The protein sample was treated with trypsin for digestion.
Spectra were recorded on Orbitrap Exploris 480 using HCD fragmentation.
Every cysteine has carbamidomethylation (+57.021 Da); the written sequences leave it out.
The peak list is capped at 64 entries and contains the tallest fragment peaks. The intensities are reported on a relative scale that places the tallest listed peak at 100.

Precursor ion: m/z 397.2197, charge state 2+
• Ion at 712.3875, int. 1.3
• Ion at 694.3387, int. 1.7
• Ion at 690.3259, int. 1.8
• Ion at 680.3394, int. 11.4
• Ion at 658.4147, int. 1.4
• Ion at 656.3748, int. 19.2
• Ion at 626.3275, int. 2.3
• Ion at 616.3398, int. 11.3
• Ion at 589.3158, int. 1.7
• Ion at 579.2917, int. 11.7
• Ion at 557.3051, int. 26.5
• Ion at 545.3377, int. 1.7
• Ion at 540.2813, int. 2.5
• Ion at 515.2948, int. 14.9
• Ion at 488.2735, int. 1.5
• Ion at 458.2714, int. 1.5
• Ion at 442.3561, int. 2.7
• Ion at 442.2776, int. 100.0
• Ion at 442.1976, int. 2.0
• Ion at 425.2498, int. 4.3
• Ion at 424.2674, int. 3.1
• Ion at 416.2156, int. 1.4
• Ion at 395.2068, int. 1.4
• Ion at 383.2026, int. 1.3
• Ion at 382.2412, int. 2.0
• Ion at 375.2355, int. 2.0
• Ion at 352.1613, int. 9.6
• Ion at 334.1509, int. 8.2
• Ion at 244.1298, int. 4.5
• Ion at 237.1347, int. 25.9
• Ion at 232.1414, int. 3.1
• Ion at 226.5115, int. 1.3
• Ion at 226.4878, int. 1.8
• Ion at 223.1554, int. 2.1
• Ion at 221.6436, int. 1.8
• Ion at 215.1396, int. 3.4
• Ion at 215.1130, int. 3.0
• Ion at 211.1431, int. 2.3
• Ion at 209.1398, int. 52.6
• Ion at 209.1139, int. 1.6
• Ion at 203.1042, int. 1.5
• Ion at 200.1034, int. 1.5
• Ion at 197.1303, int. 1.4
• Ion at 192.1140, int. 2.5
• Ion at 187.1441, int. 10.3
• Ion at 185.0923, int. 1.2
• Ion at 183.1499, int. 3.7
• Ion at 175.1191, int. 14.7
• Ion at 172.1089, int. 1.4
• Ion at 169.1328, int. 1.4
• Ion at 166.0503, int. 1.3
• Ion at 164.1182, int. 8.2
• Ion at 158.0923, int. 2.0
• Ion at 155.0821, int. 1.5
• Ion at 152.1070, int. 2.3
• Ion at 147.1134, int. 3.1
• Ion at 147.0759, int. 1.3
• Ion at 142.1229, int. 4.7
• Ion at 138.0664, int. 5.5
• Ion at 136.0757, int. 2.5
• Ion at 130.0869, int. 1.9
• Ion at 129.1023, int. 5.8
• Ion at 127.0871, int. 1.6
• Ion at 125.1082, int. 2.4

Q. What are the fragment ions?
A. 442.2776 y4 | 209.1398 a2 | 557.3051 y5 | 237.1347 b2 | 656.3748 y6 | 175.1191 y1 | 352.1613 b3 | 334.1509 b3-18 | 425.2498 y4-17 | 183.1499 int(PL-28) | 232.1414 y2 | 424.2674 y4-18 | 215.1130 y2-17 | 540.2813 y5-17 | 211.1431 int(PL) | 158.0923 y1-17 | 221.6436 y4(2+)

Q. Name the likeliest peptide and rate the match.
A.
1. HVDPLGR - 95%